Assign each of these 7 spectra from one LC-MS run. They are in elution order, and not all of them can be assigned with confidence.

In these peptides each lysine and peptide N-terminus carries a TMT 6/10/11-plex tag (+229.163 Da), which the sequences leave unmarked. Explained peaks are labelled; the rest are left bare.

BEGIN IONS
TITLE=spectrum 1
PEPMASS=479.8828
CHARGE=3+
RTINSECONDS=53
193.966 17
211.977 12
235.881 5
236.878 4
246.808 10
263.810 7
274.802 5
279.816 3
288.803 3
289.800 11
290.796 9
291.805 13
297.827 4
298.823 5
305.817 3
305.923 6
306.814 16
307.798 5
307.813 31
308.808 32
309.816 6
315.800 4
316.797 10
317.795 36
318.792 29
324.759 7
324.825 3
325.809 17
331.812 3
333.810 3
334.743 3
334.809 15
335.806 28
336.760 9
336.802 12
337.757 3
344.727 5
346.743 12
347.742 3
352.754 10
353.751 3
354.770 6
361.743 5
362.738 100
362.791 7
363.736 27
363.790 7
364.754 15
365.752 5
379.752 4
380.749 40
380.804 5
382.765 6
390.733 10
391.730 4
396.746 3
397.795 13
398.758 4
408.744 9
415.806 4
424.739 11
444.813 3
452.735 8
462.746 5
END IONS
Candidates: no peptide assigned

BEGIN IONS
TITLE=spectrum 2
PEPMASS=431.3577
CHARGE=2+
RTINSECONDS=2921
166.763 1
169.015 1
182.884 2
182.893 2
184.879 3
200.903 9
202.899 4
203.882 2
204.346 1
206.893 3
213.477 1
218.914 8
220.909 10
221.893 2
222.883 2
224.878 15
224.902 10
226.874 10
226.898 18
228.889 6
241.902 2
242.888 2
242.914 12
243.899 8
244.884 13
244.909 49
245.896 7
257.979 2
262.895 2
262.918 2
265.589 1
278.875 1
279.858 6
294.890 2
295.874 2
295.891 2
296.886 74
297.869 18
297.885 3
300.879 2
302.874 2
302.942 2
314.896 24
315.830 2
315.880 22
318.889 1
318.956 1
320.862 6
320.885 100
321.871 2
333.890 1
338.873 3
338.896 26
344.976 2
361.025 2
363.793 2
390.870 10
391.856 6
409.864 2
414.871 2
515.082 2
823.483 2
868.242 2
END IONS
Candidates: not identified

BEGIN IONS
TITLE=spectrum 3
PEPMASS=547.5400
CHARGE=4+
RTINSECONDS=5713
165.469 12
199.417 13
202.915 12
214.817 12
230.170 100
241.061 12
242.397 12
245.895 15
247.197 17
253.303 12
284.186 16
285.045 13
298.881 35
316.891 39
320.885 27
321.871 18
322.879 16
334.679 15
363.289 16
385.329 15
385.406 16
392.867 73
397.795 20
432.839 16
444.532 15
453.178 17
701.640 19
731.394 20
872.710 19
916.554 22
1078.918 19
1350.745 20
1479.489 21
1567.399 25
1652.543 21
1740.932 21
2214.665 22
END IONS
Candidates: not identified

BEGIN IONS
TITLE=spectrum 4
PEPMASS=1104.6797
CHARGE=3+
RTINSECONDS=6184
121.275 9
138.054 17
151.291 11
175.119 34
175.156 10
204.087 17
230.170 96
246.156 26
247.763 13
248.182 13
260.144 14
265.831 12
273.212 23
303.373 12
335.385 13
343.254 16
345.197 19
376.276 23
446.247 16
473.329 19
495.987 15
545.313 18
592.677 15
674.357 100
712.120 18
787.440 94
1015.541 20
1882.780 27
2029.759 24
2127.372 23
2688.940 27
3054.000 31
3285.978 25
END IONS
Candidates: none found

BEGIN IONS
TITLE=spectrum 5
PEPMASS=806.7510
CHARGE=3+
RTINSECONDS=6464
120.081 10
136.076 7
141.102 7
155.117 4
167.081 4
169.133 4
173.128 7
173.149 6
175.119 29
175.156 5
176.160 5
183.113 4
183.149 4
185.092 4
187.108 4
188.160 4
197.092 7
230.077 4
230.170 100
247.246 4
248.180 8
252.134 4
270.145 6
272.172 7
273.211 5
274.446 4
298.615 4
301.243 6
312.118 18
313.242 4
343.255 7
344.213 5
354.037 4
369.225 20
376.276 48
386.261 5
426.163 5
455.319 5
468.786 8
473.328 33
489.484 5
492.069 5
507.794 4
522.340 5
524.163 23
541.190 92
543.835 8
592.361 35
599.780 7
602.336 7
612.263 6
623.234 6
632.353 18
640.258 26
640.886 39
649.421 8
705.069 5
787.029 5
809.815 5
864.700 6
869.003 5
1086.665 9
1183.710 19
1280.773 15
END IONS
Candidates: unidentified

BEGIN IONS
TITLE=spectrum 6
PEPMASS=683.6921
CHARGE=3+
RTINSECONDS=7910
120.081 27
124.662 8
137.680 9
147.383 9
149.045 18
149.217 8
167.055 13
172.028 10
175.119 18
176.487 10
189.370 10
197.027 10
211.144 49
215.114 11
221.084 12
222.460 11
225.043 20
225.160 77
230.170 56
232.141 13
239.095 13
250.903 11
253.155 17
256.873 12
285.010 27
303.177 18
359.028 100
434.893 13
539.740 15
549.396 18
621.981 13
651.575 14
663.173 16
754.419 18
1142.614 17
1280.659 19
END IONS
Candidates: no peptide assigned

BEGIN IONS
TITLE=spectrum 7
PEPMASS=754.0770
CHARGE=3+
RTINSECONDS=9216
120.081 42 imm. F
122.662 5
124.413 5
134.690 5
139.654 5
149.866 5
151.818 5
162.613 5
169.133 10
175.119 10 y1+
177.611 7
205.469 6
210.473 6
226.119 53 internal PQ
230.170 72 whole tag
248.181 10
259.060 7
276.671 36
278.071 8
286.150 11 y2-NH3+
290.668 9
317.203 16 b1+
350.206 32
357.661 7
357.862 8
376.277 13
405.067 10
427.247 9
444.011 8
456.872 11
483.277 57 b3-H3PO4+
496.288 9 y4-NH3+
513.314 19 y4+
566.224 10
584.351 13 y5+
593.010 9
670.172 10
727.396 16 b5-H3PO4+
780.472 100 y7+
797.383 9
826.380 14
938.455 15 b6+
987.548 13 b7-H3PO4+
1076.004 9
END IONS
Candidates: {"SPS(+79.97)PFLFAPQVPVAPLQR": 0.98}
Elemental formula: C101[13C]4H164N24[15N]O28P | Mass error: +3.2 ppm | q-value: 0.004

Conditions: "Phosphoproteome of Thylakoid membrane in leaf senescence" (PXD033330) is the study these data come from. Sample from Arabidopsis thaliana. The sample: material: leaf thylakoid membrane; extract: phosphopeptides (Fe3+-NTA IMAC enrichment); fraction: 03. Peptides were produced with trypsin as the protease. Which instrument? Q Exactive.